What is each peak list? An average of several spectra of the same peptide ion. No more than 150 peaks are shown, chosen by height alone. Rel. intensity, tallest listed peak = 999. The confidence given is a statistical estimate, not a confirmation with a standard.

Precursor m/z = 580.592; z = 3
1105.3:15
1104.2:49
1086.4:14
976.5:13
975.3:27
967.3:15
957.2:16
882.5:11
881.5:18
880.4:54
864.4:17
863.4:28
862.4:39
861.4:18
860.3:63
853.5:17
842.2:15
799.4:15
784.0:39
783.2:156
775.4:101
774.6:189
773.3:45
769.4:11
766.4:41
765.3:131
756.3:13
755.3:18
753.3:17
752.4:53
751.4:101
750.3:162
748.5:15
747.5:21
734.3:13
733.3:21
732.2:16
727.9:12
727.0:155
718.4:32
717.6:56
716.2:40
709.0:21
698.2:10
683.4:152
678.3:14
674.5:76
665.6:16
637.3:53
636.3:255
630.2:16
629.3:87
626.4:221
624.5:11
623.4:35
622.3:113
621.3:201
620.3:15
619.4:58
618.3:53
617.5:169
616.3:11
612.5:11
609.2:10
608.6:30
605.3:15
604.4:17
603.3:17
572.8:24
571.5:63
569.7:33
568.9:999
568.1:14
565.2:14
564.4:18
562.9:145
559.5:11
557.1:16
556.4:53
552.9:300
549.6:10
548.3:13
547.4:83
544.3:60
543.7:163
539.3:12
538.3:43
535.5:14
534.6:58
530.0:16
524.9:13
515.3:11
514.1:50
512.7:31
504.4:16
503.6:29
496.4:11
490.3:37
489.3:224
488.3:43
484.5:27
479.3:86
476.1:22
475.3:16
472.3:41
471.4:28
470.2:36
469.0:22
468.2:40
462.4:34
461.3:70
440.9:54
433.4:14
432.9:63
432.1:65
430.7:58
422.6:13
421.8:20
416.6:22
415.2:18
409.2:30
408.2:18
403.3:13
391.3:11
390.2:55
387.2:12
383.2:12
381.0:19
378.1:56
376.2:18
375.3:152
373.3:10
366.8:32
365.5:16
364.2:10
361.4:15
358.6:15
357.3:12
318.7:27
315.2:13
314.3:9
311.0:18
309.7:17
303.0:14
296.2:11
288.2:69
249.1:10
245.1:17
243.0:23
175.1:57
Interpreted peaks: 175.1 -> y1 +R, 288.2 -> y2 +I, 375.3 -> y3 +S, 489.3 -> y4 +N, 636.3 -> y5 +F, 765.3 -> y6 +E, 880.4 -> y7 +D, 440.9 -> y7^2, 512.7 -> y9^2 +GS, 556.4 -> y10^2 +S, 629.3 -> b5, 773.3 -> b7 +SG, 860.3 -> b8 +S, 430.7 -> b8^2, 975.3 -> b9 +D, 488.3 -> b9^2, 552.9 -> b10^2 +E, 626.4 -> b11^2 +F, 683.4 -> b12^2 +N, 727.0 -> b13^2 +S, 783.2 -> b14^2 +I, 472.3 -> y4-17, 547.4 -> y10-18^2, 479.3 -> b9-18^2, 543.7 -> b10-18^2, 617.5 -> b11-18^2, 774.6 -> b14-18^2, 376.2 -> y3 isotope, 490.3 -> y4 isotope, 630.2 -> b5 isotope, 637.3 -> y5 isotope, 766.4 -> y6 isotope, 861.4 -> b8 isotope, 881.5 -> y7 isotope
Peptide candidates:
1. HYNVDSGSDEFNSIR | secure, 99%
Modifications: none
Monoisotopic mass: 1738.7547 Da
Explained intensity: 43%
Protein: Uncharacterized zinc-type alcohol dehydrogenase-like protein YdjL (ydjL, P77539)
Position in protein: 45-59

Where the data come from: Source organism: Escherichia coli. Spectra were acquired by CID fragmentation. Fragments were measured at unit resolution, so match them within 0.5 m/z.